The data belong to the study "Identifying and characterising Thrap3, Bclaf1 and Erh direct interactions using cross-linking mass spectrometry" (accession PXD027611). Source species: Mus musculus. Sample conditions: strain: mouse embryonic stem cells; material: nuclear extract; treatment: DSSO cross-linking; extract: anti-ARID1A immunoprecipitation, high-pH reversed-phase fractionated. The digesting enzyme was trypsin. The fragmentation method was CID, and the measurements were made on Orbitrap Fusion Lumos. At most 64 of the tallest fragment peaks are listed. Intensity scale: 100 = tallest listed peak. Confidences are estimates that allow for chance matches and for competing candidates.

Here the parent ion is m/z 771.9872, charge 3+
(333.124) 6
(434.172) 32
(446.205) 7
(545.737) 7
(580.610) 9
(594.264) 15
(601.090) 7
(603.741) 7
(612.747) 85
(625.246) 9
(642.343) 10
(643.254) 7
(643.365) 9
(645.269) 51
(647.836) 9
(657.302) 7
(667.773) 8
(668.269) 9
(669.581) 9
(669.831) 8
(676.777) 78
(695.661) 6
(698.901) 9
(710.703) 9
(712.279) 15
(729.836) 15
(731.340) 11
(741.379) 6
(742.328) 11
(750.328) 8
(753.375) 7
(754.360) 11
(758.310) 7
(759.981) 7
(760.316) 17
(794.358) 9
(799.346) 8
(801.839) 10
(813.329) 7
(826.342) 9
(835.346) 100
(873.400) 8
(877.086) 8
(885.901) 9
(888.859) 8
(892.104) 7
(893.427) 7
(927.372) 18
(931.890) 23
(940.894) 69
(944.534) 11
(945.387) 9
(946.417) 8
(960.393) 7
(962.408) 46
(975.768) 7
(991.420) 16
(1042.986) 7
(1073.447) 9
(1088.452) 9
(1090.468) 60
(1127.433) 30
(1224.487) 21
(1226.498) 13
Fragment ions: y(5)+ at 625.246, y(6)+ at 712.279, y(7)+ at 813.329, y(8)+ at 927.372, y(10)+ at 1127.433, y(11)+ at 1224.487, y(11)++ at 612.747, y(12)++ at 676.777, y(13)++ at 758.310, y(15)++ at 835.346, y(17)++ at 940.894, y(18)++ at 991.420, b(3)+ at 333.124, b(4)+ at 434.172, b(6)+ at 645.269, b(7)+ at 742.328, b(8)+ at 799.346, b(9)+ at 962.408, b(10)+ at 1090.468, y(11)-H2O++ at 603.741, y(12)-H2O++ at 667.773, y(12)-NH3++ at 668.269, y(15)-H2O++ at 826.342, y(17)-H2O++ at 931.890, b(9)-NH3+ at 945.387, b(10)-NH3+ at 1073.447, int PGYQ at 446.205, int PNPGYQ at 657.302
What it could be:
1) NSMTPNPGYQPS(-h2o)MNTSDM(ox)MGR, probability 50%
2) NSMTPNPGYQPS(-h2o)MNTSDMM(ox)GR, probability 40%
The peaks do not settle the modification site.
Protein match: AT-rich interactive domain-containing protein 1A (Arid1a, A2BH40)
Residues: 1204-1224
Protein's organism: Mus musculus
Neutral mass: 2312.940 Da